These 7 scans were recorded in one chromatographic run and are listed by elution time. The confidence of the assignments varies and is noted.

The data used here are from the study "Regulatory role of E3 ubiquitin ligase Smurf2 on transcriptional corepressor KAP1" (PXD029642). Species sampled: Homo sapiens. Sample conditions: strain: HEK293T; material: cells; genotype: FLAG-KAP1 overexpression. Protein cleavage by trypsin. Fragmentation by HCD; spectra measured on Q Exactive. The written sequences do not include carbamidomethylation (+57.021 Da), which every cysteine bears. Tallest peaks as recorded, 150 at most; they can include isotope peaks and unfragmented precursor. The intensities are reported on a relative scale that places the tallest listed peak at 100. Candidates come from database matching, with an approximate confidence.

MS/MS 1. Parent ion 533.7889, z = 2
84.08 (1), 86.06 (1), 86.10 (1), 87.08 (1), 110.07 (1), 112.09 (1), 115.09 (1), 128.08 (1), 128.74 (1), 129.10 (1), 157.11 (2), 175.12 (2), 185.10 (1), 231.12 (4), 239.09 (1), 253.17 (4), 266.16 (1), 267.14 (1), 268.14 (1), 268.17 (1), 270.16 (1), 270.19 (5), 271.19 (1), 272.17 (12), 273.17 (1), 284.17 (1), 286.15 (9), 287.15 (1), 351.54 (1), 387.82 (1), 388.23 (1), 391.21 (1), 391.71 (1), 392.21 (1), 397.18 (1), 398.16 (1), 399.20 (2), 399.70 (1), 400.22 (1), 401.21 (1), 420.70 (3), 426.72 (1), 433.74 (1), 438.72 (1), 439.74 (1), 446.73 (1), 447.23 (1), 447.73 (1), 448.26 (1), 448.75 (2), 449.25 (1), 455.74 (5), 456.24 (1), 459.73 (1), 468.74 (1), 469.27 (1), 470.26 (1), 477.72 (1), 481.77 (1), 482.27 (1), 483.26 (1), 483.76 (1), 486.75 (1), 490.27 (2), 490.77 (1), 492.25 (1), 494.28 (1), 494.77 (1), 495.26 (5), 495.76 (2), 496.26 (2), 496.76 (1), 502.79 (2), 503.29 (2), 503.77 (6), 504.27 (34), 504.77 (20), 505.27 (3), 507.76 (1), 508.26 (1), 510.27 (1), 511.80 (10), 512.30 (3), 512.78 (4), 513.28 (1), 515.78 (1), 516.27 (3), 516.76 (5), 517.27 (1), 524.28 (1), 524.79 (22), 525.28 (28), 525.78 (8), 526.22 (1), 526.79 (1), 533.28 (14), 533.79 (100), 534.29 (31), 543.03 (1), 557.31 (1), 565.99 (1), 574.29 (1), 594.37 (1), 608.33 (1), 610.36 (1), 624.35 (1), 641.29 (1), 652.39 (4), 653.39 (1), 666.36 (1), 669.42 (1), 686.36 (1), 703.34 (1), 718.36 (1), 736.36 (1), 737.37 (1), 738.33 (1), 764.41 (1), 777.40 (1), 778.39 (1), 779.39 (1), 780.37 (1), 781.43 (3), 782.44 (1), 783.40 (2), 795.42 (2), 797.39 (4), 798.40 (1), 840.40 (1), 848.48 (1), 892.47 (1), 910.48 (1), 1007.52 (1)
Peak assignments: no ion series assigned
Peptide call: no confident match

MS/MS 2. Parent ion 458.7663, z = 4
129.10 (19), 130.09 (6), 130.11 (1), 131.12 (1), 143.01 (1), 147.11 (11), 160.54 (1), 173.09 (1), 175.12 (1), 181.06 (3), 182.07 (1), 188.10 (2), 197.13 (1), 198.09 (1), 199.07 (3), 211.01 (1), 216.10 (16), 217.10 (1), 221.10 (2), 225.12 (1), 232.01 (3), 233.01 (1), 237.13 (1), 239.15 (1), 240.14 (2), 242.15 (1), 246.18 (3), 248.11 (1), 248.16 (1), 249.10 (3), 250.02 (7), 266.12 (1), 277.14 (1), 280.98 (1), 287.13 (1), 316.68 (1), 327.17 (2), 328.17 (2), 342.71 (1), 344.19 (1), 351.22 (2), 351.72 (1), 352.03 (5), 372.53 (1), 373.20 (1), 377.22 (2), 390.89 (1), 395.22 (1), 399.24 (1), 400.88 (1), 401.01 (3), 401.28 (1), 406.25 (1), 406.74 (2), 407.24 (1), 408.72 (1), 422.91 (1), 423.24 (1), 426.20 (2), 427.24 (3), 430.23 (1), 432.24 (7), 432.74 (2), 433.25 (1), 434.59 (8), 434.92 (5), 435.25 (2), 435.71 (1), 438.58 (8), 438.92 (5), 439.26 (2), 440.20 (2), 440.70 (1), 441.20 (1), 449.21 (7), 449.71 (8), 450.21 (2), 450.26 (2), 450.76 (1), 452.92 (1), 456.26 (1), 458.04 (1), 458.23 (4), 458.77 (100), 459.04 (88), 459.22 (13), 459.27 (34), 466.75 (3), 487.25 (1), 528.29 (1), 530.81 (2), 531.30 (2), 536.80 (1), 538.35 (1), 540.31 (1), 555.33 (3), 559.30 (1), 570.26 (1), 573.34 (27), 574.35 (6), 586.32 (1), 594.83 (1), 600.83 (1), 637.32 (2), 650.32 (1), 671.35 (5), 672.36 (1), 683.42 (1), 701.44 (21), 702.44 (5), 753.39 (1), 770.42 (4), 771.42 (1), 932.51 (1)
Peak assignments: no ion series assigned
Peptide call: no peptide assigned

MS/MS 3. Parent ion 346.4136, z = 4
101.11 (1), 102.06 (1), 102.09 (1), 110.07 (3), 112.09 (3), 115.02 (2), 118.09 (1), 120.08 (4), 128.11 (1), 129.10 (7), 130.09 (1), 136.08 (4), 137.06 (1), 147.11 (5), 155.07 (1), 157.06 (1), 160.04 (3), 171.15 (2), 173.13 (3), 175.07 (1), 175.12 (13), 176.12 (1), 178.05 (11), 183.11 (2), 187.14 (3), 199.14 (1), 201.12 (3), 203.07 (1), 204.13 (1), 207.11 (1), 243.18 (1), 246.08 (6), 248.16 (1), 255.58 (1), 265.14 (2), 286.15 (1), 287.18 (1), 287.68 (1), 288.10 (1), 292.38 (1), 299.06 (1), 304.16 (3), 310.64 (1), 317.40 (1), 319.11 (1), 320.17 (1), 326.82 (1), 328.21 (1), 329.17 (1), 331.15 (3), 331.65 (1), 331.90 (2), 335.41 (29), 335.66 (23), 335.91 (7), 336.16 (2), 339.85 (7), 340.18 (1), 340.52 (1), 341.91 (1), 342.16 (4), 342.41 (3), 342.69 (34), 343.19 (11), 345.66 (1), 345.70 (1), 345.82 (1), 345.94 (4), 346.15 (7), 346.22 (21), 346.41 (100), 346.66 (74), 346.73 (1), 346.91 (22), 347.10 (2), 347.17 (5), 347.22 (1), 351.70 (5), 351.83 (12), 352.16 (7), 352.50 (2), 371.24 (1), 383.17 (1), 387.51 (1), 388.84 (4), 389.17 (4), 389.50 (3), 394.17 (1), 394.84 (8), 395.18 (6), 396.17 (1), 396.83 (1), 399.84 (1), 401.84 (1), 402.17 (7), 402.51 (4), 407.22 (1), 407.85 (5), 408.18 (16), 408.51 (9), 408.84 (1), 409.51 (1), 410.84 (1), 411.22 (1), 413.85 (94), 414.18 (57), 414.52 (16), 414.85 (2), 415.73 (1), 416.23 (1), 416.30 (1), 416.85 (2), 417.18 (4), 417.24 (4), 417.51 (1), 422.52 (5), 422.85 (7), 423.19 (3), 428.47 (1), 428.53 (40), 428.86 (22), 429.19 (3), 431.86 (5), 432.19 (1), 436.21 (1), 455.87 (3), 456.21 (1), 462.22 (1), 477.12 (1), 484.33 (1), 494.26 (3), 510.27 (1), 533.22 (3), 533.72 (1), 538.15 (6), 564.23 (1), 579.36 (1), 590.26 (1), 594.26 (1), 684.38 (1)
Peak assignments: no ion series assigned
Peptide call: no reliable match

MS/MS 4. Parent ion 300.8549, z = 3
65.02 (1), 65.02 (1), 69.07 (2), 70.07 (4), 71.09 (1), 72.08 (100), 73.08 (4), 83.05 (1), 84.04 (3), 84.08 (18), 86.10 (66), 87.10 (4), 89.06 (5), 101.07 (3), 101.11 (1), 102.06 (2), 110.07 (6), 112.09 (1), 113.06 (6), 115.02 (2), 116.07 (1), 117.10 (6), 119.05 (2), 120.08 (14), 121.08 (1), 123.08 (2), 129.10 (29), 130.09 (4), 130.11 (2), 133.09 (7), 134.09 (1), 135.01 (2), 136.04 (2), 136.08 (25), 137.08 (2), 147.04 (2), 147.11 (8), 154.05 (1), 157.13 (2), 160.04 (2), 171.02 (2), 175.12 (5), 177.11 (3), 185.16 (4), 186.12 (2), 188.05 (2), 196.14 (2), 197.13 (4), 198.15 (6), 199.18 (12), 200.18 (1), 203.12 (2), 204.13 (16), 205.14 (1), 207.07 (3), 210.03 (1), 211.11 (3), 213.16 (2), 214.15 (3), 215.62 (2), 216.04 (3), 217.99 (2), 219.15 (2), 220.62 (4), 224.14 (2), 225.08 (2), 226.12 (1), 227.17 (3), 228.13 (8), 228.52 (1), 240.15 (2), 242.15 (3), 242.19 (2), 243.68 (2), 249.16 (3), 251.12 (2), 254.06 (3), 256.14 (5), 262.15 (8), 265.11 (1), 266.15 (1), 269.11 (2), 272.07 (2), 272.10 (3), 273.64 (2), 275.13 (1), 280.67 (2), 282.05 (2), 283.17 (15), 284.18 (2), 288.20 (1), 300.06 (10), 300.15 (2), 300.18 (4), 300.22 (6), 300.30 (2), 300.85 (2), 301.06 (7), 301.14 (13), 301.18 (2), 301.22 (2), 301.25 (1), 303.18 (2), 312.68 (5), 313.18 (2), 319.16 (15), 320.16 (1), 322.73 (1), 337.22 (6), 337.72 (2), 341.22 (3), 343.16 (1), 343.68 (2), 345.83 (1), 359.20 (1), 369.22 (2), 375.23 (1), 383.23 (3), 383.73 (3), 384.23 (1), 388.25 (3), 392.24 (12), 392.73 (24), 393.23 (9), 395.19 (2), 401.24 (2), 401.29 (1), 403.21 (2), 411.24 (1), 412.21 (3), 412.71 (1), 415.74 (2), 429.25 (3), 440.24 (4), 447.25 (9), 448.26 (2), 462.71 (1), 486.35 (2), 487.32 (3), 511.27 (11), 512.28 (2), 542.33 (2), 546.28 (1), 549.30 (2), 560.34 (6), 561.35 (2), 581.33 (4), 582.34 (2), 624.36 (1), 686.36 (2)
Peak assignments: no ion series assigned
Peptide call: no peptide assigned

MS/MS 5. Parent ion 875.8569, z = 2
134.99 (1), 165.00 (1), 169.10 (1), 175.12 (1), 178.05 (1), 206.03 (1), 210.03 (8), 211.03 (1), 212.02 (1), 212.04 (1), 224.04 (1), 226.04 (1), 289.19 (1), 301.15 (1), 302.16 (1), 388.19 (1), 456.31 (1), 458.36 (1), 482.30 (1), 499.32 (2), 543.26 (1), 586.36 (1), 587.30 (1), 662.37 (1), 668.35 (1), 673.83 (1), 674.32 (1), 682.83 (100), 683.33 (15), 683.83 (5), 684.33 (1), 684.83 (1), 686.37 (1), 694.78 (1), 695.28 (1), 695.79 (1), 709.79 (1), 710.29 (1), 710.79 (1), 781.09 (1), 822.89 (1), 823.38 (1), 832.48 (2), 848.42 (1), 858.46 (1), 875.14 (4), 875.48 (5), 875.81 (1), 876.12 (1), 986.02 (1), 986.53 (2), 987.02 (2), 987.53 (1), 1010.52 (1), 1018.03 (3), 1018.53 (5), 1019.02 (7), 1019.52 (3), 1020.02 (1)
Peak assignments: no ion series assigned
Peptide call: unassigned

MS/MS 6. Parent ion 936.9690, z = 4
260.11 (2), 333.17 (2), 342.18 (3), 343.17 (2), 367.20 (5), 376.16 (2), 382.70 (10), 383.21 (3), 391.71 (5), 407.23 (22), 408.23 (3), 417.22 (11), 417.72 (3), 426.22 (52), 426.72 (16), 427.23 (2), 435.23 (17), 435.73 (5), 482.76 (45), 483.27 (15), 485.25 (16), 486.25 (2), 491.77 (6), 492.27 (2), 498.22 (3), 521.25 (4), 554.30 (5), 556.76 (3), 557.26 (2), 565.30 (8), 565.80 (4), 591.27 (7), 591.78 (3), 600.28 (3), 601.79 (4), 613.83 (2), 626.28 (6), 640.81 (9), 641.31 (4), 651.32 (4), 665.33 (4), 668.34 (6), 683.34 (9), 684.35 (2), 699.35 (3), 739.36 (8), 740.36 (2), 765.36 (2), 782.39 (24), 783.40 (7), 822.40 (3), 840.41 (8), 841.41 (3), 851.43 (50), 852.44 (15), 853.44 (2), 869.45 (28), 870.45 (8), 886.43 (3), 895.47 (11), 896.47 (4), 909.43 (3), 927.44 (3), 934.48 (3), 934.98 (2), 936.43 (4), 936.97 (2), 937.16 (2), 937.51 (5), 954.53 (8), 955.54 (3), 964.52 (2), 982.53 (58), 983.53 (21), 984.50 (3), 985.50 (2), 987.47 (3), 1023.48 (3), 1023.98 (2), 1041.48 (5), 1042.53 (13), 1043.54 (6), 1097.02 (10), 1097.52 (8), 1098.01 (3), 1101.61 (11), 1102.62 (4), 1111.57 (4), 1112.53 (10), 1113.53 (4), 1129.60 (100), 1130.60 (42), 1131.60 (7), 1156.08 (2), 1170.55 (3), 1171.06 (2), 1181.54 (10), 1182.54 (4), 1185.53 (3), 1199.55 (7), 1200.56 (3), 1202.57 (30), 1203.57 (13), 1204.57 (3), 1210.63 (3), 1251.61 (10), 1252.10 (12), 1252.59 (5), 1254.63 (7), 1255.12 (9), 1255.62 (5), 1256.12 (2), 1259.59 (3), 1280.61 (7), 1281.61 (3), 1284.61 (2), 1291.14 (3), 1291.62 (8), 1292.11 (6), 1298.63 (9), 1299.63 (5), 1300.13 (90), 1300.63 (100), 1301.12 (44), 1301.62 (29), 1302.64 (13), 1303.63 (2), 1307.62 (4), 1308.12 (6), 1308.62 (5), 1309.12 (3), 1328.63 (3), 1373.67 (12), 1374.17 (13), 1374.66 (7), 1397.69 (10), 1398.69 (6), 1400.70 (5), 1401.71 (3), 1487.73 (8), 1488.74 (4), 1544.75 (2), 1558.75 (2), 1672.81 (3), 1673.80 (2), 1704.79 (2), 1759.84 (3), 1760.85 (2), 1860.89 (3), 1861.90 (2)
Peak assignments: no ion series assigned
Peptide call: no peptide assigned

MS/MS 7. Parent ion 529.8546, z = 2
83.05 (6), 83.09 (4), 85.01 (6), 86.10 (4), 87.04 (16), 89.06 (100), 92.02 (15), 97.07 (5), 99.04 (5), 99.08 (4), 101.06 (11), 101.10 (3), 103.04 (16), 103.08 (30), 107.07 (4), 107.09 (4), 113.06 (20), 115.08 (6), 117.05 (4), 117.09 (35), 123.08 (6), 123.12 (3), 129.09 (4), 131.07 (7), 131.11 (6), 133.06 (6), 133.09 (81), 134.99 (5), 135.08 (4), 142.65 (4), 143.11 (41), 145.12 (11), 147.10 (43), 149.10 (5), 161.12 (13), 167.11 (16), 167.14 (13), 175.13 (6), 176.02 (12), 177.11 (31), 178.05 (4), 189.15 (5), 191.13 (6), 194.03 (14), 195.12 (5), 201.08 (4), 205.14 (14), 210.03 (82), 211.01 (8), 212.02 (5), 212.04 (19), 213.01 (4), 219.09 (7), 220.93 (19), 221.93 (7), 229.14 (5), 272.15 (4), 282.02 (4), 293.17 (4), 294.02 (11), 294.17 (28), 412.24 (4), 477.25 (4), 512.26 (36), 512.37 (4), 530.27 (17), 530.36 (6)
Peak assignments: no ion series assigned
Peptide call: unknown